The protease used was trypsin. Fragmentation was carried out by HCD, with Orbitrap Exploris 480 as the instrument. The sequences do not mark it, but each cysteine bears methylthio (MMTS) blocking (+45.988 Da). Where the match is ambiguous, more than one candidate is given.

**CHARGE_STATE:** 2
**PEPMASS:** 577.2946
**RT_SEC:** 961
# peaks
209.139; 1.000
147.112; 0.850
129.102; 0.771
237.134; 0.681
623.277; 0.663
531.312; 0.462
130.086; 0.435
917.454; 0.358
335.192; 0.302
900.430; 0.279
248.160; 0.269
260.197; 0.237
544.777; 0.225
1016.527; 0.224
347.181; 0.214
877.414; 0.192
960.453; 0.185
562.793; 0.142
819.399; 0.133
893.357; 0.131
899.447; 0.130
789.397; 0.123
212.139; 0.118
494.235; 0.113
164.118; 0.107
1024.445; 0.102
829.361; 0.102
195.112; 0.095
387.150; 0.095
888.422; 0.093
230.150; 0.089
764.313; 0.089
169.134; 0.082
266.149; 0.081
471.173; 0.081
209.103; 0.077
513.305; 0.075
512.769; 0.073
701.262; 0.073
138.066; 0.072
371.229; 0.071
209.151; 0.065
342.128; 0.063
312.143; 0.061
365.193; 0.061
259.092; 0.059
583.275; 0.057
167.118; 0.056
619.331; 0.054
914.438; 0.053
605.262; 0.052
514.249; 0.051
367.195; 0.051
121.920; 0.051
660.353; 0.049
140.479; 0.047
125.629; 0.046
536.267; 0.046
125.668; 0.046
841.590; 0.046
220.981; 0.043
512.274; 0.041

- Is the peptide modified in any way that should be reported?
  Negative.

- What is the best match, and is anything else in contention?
  HVQEEPVSTK (near certain)

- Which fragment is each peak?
  129.102: y1-H2O
130.086: y1-NH3
147.112: y1
209.139: a2
230.150: y2-H2O
237.134: b2
248.160: y2
259.092: internal-EE
312.143: b5^2+
335.192: y3
347.181: b3-H2O
365.193: b3
387.150: internal-QEE
494.235: b4
513.305: y5-H2O
531.312: y5
605.262: b5-H2O
623.277: b5
660.353: y6
789.397: y7
819.399: b7
888.422: b8-H2O
899.447: y8-H2O
900.430: y8-NH3
917.454: y8
1016.527: y9

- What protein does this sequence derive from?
  TATA element modulatory factor 1 TATA binding domain-containing protein (AXG93_3017s1040, A0A176WHG9), residues 113 to 122.

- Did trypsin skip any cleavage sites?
  Count: 0.

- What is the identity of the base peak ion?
  The ion observed at m/z 209.139 is a2. It represents the first 2 residues (HV), charge 1+, minus CO.